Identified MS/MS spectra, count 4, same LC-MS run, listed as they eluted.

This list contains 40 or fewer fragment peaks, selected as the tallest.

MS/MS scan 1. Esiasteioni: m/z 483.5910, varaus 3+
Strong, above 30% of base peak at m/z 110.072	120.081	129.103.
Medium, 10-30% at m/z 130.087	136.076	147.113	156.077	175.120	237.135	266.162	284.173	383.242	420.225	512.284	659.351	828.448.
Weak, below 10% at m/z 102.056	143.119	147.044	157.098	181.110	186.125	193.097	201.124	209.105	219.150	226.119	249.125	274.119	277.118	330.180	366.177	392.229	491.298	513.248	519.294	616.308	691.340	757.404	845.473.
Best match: KGSFVN(+0.98)GVFEVHK (confidence 0.98)
Elemental formula: C67H101N17O19
Mass error: +3.6 ppm
Intensity explained: 78%
Source protein: Gamma-interferon-inducible protein 16 (IFI16, Q16666)
Location: 683-695
Peak labels:
102.056 imm. E
110.072 imm. H
120.081 imm. F
129.103 y1-H2O
130.087 y1-NH3
147.113 y1
157.098 internal GV
186.125 b2
237.135 internal VH
249.125 internal FE-CO
266.162 y2-H2O
277.118 internal FE
284.173 y2
330.180 y5++
366.177 internal EVH
383.242 y3
392.229 a4
420.225 b4
491.298 a5
512.284 y4
513.248 internal FEVH
519.294 b5
616.308 b6-H2O
659.351 y5
691.340 b7

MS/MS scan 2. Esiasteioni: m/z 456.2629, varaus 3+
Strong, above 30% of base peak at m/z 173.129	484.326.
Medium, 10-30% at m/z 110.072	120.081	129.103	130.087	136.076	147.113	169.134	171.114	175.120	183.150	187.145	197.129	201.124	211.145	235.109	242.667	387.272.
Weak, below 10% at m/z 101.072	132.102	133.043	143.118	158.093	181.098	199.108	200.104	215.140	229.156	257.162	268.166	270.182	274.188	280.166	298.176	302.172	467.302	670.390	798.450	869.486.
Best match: SLTPVAQADPLVR (confidence 0.99)
Elemental formula: C60H103N17O19
Mass error: +3.8 ppm
Intensity explained: 76%
Source protein: Caprin-1 (CAPRIN1, Q14444)
Location: 343-355
Peak labels:
101.072 imm. Q
143.118 internal VA-CO
158.093 y1-NH3
169.134 internal PV-CO
171.114 internal VA
173.129 a2
175.120 y1
181.098 internal TP-H2O
183.150 internal PL-CO
187.145 internal LT-CO
197.129 internal PV
199.108 internal TP
200.104 internal AQ
201.124 b2
211.145 internal PL
215.140 internal LT
242.667 y4++
257.162 y2-NH3
268.166 internal PVA
274.188 y2
280.166 internal TPV-H2O
298.176 internal TPV
302.172 b3
387.272 y3
467.302 y4-NH3
484.326 y4
670.390 y6
798.450 y7
869.486 y8

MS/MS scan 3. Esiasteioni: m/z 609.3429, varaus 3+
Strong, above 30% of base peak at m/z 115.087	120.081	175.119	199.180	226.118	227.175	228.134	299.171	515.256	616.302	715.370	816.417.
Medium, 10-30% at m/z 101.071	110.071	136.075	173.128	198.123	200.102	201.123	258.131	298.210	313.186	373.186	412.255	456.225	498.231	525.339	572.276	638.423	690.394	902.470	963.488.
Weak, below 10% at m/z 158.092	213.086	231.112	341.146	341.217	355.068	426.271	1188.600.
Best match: IIVQALPQFTVTPQDR (confidence 0.99)
Elemental formula: C83H136N22O24
Mass error: -1.6 ppm
Intensity explained: 83%
Source protein: Peroxidasin homolog (PXDN, Q92626)
Location: 427-442
Peak labels:
101.071 imm. Q
120.081 imm. F
158.092 y1-NH3
173.128 internal TV-CO
175.119 y1
198.123 internal PQ-CO
199.180 a2
200.102 internal QA
201.123 internal TV
226.118 internal PQ
227.175 b2
228.134 internal VQ
258.131 y4++
299.171 internal VQA
313.186 internal QAL
341.146 internal PQD
341.217 internal IVQ
373.186 internal PQF
412.255 internal IVQA
498.231 y4-NH3
515.256 y4
525.339 b5
616.302 y5
638.423 b6
715.370 y6
816.417 y7
963.488 y8
1188.600 y10

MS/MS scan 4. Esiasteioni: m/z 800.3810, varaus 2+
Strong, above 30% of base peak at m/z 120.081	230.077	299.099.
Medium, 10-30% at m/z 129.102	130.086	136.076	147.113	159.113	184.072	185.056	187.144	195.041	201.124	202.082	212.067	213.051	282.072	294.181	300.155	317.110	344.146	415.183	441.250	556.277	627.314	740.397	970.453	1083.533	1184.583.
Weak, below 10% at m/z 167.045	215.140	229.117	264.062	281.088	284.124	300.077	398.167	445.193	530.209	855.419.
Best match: NDSVTLDDLADFFK (confidence 0.99)
Elemental formula: C71H106N16O26
Mass error: +0.6 ppm
Intensity explained: 82%
Source protein: RNA-binding protein EWS (EWSR1, Q01844)
Location: 369-382
Peak labels:
120.081 imm. F
129.102 y1-H2O
130.086 y1-NH3
147.113 y1
187.144 internal TL-CO
201.124 internal VT
202.082 a2
212.067 b2-H2O
213.051 b2-NH3
215.140 internal TL
229.117 internal LD
230.077 b2
294.181 y2
299.099 b3-H2O
300.155 internal DLA
317.110 b3
344.146 internal LDD
398.167 b4-H2O
415.183 internal DDLA
441.250 y3
445.193 internal TLDD
556.277 y4
627.314 y5
740.397 y6
855.419 y7
970.453 y8
1083.533 y9
1184.583 y10

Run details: The sample was taken from Homo sapiens. Experimental condition: strain: HUVEC (primary human umbilical vein endothelial cells); material: endothelial cells; treatment: interleukin 1-beta; extract: nuclear protein fraction; method: label-free DDA, Q Exactive. Fragmentation: HCD.